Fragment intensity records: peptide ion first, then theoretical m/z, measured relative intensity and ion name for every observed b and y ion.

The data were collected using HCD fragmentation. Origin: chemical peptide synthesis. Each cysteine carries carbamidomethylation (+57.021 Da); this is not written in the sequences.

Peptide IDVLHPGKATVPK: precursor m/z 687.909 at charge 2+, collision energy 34
147.1128 <42%> <y1>
229.1183 <24%> <b2>
244.1656 <100%> <y2>
328.1867 <30%> <b3>
343.2340 <5%> <y3>
441.2708 <3%> <b4>
444.2816 <3%> <y4>
467.7771 <16%> <y9 2+>
515.3188 <5%> <y5>
524.3191 <4%> <y10 2+>
573.8533 <5%> <y11 2+>
578.3297 <31%> <b5>
631.3668 <5%> <y12 2+>
700.4352 <7%> <y7>
797.4880 <47%> <y8>
934.5469 <12%> <y9>
1032.5836 <8%> <b10>
1047.6310 <3%> <y10>
1131.6521 <18%> <b11>

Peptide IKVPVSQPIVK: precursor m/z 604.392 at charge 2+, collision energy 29
147.1128 <2%> <y1>
242.1863 <36%> <b2>
246.1812 <1%> <y2>
341.2547 <36%> <b3>
425.2633 <1%> <b8 2+>
434.2686 <11%> <y8 2+>
438.3075 <1%> <b4>
456.3181 <11%> <y4>
483.8028 <5%> <y9 2+>
547.8502 <3%> <y10 2+>
584.3766 <1%> <y5>
671.4086 <5%> <y6>
752.4665 <1%> <b7>
770.4771 <3%> <y7>
849.5193 <2%> <b8>
867.5298 <100%> <y8>
962.6033 <1%> <b9>
966.5983 <26%> <y9>

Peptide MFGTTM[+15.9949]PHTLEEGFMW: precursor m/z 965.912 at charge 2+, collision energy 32
205.0972 <100%> <y1>
279.1162 <30%> <b2>
336.1376 <94%> <y2>
437.1853 <5%> <b4>
483.2061 <4%> <y3>
631.7808 <3%> <b11 2+>
685.2684 <3%> <b6>
696.3021 <4%> <b12 2+>
724.8129 <12%> <b13 2+>
919.3801 <5%> <b8>
1012.4445 <7%> <y8>
1020.4277 <7%> <b9>
1133.5118 <7%> <b10>
1149.5034 <4%> <y9>
1246.5562 <9%> <y10>
1262.5544 <11%> <b11>
1391.5970 <9%> <b12>
1448.6184 <22%> <b13>
1595.6869 <17%> <y13>
1652.7084 <3%> <y14>

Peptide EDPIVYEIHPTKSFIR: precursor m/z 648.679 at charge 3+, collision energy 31
175.1190 <17%> <y1>
245.0768 <7%> <b2>
342.1296 <5%> <b3>
424.7531 <5%> <y7 2+>
493.2825 <23%> <y8 2+>
522.3035 <13%> <y4>
549.8246 <16%> <y9 2+>
614.3458 <19%> <y10 2+>
695.8775 <90%> <y11 2+>
745.4117 <100%> <y12 2+>
801.9537 <23%> <y13 2+>
848.4988 <56%> <y7>
850.4802 <36%> <y14 2+>
985.5578 <18%> <y8>

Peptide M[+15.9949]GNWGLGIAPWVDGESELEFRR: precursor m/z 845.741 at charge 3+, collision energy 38
175.1190 <68%> <y1>
205.0641 <61%> <b2>
319.1071 <41%> <b3>
478.2885 <20%> <y3>
561.7805 <100%> <y9 2+>
761.8679 <10%> <y12 2+>
810.3943 <54%> <y13 2+>
845.9128 <50%> <y14 2+>
902.4548 <14%> <y15 2+>
930.9656 <51%> <y16 2+>
987.5076 <22%> <y17 2+>
1016.0184 <41%> <y18 2+>
1109.0580 <19%> <y19 2+>
1122.5538 <28%> <y9>
1336.6492 <10%> <y11>

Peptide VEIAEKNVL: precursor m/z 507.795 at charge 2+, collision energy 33
132.1019 <17%> <y1>
229.1183 <100%> <b2>
231.1703 <2%> <y2>
342.2024 <11%> <b3>
345.2133 <2%> <y3>
392.7136 <1%> <b7 2+>
393.7396 <1%> <y7 2+>
413.2395 <3%> <b4>
473.3082 <15%> <y4>
542.2820 <26%> <b5>
602.3508 <13%> <y5>
670.3770 <3%> <b6>
673.3879 <27%> <y6>
784.4199 <23%> <b7>
786.4720 <22%> <y7>
883.4883 <4%> <b8>
915.5146 <6%> <y8>

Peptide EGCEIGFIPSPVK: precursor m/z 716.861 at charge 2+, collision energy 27
147.1128 <3%> <y1>
187.0713 <1%> <b2>
246.1812 <1%> <y2>
343.2340 <12%> <y3>
347.1020 <12%> <b3>
430.2660 <3%> <y4>
476.1446 <16%> <b4>
479.2920 <1%> <y9 2+>
527.3188 <60%> <y5>
589.2286 <8%> <b5>
623.8287 <4%> <y11 2+>
640.4028 <21%> <y6>
646.2501 <2%> <b6>
652.3394 <1%> <y12 2+>
787.4713 <12%> <y7>
793.3185 <6%> <b7>
844.4927 <100%> <y8>
906.4026 <5%> <b8>
957.5768 <27%> <y9>
1003.4553 <1%> <b9>
1086.6194 <12%> <y10>
1090.4874 <1%> <b10>
1246.6500 <1%> <y11>
1286.6085 <1%> <b12>
1303.6715 <1%> <y12>

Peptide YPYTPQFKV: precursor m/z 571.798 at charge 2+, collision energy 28
118.0863 <2%> <y1>
246.1812 <11%> <y2>
261.1234 <29%> <b2>
309.6841 <2%> <y5 2+>
360.2080 <1%> <y6 2+>
393.2496 <7%> <y3>
424.1867 <6%> <b3>
441.7396 <1%> <y7 2+>
490.2660 <100%> <y8 2+>
513.2582 <1%> <b8 2+>
521.3082 <1%> <y4>
525.2344 <12%> <b4>
618.3610 <50%> <y5>
622.2871 <1%> <b5>
719.4086 <31%> <y6>
750.3457 <8%> <b6>
882.4720 <45%> <y7>
897.4141 <11%> <b7>
979.5247 <24%> <y8>
1025.5090 <1%> <b8>

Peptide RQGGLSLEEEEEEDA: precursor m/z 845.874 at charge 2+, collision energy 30
205.0819 <32%> <y2>
285.1670 <9%> <b2>
334.1245 <9%> <y3>
342.1884 <4%> <b3>
356.7086 <2%> <b7 2+>
399.2099 <5%> <b4>
421.2299 <9%> <b8 2+>
485.7513 <13%> <b9 2+>
512.2939 <33%> <b5>
550.2725 <14%> <b10 2+>
599.3260 <29%> <b6>
614.7938 <9%> <b11 2+>
679.3151 <6%> <b12 2+>
712.4100 <58%> <b7>
841.4526 <100%> <b8>
970.4952 <81%> <b9>
1099.5378 <78%> <b10>
1228.5804 <64%> <b11>
1357.6230 <40%> <b12>
1486.6656 <13%> <b13>

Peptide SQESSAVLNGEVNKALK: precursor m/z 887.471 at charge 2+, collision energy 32
147.1128 <15%> <y1>
216.0979 <77%> <b2>
260.1969 <11%> <y2>
331.2340 <19%> <y3>
345.1405 <39%> <b3>
432.1725 <14%> <b4>
459.3289 <10%> <y4>
519.2045 <3%> <b5>
543.3193 <2%> <y10 2+>
573.3719 <19%> <y5>
590.2416 <21%> <b6>
671.8881 <6%> <y13 2+>
672.4403 <14%> <y6>
689.3101 <17%> <b7>
715.4041 <13%> <y14 2+>
779.9254 <14%> <y15 2+>
801.4828 <6%> <y7>
802.3941 <3%> <b8>
843.9547 <2%> <y16 2+>
858.5043 <37%> <y8>
972.5472 <72%> <y9>
1085.6313 <100%> <y10>
1184.6997 <51%> <y11>
1255.7368 <26%> <y12>
1342.7689 <22%> <y13>
1429.8009 <17%> <y14>
1558.8435 <13%> <y15>

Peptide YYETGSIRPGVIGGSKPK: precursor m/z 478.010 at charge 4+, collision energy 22
147.1128 <1%> <y1>
230.1499 <1%> <y4 2+>
244.1656 <3%> <y2>
258.6606 <5%> <y5 2+>
287.1714 <33%> <y6 2+>
327.1339 <44%> <b2>
343.7134 <27%> <y7 2+>
372.2605 <1%> <y3>
403.5873 <1%> <y12 3+>
432.5980 <2%> <y13 3+>
451.6051 <10%> <y14 3+>
456.1765 <10%> <b3>
459.2926 <4%> <y4>
470.2847 <5%> <y10 2+>
485.2877 <30%> <y15 3+>
485.7351 <1%> <b8 2+>
516.3140 <25%> <y5>
528.3019 <63%> <y16 3+>
548.3353 <8%> <y11 2+>
557.2242 <3%> <b4>
562.7722 <12%> <b10 2+>
573.3355 <100%> <y6>
582.6563 <45%> <y17 3+>
588.3090 <2%> <b17 3+>
604.8773 <9%> <y12 2+>
612.3064 <78%> <b11 2+>
648.3933 <7%> <y13 2+>
668.8484 <5%> <b12 2+>
676.9041 <34%> <y14 2+>
686.4196 <8%> <y7>
697.3591 <1%> <b13 2+>
727.4279 <33%> <y15 2+>
791.9492 <3%> <y16 2+>
939.5622 <1%> <y10>
970.4629 <2%> <b8>
1223.6055 <1%> <b11>